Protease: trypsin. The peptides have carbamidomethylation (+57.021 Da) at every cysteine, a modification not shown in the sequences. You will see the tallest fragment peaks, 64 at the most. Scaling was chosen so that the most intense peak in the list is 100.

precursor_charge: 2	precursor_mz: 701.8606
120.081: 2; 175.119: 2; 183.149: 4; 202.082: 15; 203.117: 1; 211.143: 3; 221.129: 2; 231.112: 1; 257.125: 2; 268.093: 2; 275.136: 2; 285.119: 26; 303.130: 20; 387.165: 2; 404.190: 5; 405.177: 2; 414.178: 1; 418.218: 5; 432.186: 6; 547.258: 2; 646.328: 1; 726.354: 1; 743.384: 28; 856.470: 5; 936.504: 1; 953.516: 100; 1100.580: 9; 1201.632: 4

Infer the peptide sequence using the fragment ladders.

At charge 2+, a precursor m/z of 701.8606 gives a neutral mass of 1401.707 Da.

For the y series, read from the C-terminus and start from water plus a proton (19.018):
y1 175.119: +156.101 = R
y3 418.218: +243.099 = a gap, perhaps D + Q, or E + N, or G + W
y5 646.328: +228.110 = a gap, perhaps D + L/I, or E + V, or M + P
y6 743.384: +97.056 = P
y8 953.516: +210.132 = a gap, perhaps L/I + P
y9 1100.580: +147.064 = F
y10 1201.632: +101.052 = T
The whole peptide (MH+) lies 201.08 above the last y ion, matching a gap, perhaps N + S

The b ions, taken from the N-terminus, build up from a proton (1.007):
b2 202.082: +201.075 = a gap, perhaps N + S
b3 303.130: +101.048 = T
b5 547.258: +244.128 = a gap, perhaps F + P, or L/I + M
b 856.470: +309.212 = a gap of unknown composition

Given the precursor mass, the b ion at 547.258 and the y ion at 953.516 break bonds that are 97.05 apart: P
Given the precursor mass, the b ion at 547.258 and the y ion at 743.384 break bonds that are 113.08 apart: L/I
Given the precursor mass, the b ion at 856.470 and the y ion at 646.328 break bonds that are 99.08 apart: V
Given the precursor mass, the b ion at 856.470 and the y ion at 418.218 break bonds that are 129.03 apart: E

Together the steps give [201.075 Da]TFPLPVE[243.099 Da]R, with each open stretch written as its mass. I and L are not distinguished.

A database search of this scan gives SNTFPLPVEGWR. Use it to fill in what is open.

SN weighs 201.075, for the gap of 201.075.
GW weighs 243.101, for the gap of 243.099.
Calculated mass 1401.704 Da; observed 1401.707 Da.

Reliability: high
Fragment annotation: y1+ = 175.119 | y3+ = 418.218 | y5+ = 646.328 | y6+ = 743.384 | y8+ = 953.516 | y9+ = 1100.580 | y10+ = 1201.632 | b2+ = 202.082 | b3+ = 303.130 | b5+ = 547.258 | b8+ = 856.470 | y6-NH3+ = 726.354 | y8-NH3+ = 936.504 | b3-H2O+ = 285.119 | b4-H2O+ = 432.186 | a3+ = 275.136 | int(PL-CO) = 183.149 | int(PL) = 211.143 | Imm-F = 120.081